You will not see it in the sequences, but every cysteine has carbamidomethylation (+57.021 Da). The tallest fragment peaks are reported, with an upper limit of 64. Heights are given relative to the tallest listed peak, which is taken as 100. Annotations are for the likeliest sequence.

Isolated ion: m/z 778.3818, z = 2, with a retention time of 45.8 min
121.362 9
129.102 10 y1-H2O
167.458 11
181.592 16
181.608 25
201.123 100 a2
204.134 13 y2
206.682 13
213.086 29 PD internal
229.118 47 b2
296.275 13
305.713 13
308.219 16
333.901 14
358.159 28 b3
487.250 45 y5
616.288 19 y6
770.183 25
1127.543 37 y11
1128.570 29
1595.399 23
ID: DIEAPDVSIEGPEGK
Confidence: 90%
Other candidates: none
Mods: none
Precursor error: +5.0 ppm
Matched intensity: 61%
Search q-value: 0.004
From protein: AHNAK nucleoprotein (Ahnak, E9Q616)
Position in protein: 1414-1428
Measured neutral mass: 1554.749 Da
Order taken from the database: D1-I2, P5-I9, G11-E13, G14-K15

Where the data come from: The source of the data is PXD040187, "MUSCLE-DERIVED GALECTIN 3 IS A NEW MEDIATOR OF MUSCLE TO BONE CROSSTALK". Species of origin: Mus musculus. Digestion protease: trypsin. The spectra were recorded on Q Exactive.